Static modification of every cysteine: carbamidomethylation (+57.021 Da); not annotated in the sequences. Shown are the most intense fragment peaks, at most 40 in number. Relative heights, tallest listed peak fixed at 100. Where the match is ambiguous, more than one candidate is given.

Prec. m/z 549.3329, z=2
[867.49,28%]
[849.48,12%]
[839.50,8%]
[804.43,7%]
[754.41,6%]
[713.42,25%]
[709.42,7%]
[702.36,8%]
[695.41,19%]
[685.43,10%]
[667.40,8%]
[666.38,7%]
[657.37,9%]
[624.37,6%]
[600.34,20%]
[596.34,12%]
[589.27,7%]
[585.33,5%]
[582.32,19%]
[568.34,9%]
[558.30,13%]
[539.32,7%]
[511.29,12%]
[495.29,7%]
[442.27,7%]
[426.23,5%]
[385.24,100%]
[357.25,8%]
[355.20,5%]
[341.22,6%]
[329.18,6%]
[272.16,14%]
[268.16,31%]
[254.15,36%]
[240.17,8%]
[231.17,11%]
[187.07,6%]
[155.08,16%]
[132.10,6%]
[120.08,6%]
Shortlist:
  ASLITGGLPGLV, 0.85
PTMs: none
Chemical formula: C50H88N12O15
Mass error: +1.9 ppm
Neutral mass: 1096.651 Da
Order not shown by the fragments: A1-L3, T5-G7, P9-G10, L11-V12
Annotation:
  231.17 y2
  272.16 b3
  385.24 b4
  600.34 b7
  713.42 b8
  867.49 b10
  254.15 b3-H2O
  582.32 b7-H2O
  695.41 b8-H2O
  849.48 b10-H2O
  357.25 a4
  685.43 a8
  839.50 a10
  155.08 int(PG)
  268.16 int(GLP)
  329.18 int(ITGG)

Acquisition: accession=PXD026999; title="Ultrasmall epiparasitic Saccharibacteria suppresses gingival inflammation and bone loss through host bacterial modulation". This sample is of Schaalia odontolytica origin. The study asks how association with the ultrasmall epibiont Saccharibacteria (TM7) changes its host bacterium Schaalia odontolytica XH001 and its ability to induce periodontal inflammation. Cell wall proteomes of XH001 cultures with and without the TM7 epibiont (5 biological replicates each) were compared by nanoLC-MS/MS. Cleavage enzyme: trypsin. Acquisition instrument: Orbitrap Fusion.